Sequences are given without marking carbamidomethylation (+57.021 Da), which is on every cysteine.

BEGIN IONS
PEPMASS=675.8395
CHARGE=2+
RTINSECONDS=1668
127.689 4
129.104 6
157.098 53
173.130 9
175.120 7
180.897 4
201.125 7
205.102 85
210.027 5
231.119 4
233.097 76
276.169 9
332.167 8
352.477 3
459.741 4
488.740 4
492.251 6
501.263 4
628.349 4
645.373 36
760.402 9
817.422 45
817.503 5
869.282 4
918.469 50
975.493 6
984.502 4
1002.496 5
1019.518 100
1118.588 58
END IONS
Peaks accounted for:
y1 +R 175.12
y2 +T 276.17
y5 +QQL 645.37
y6 +D 760.40
y7 +G 817.42
y8 +T 918.47
y8^2 459.74
y9 +T 1019.52
y10 +V 1118.59
b2 +TM 233.10
b3 +V 332.17
y5-17 628.35
y9-17 1002.50
y9-18^2 501.26
a2 205.10
internal VT-28 173.13
internal VT 201.13
internal MV 231.12
Proposed peptide: TMVTTGDQQLTR - high
Modified residues: none | Elemental formula: C54H95N17O21S | Calculated mass: 1349.6609 Da | Mass error: +2.6 ppm | Backbone bonds with an ion: 8 of 11 | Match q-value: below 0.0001 | Protein: Protein 4.1 homolog isoform X1 (LOC113494423, A0A7E5VJS5) | Location: 2845-2856 | Order not shown by the fragments: T1-M2, Q8-L10

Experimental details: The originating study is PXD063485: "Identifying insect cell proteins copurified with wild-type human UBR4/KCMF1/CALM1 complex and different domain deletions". Sampled organism(s): Trichoplusia ni. Sample conditions: strain: High Five cells; material: purified recombinant human UBR4/KCMF1/CALM1 complex with copurified insect proteins; extract: HisTrap affinity and size-exclusion purification. The proteins had been digested by trypsin. Mass spectrometer Orbitrap Exploris 480, fragmentation HCD.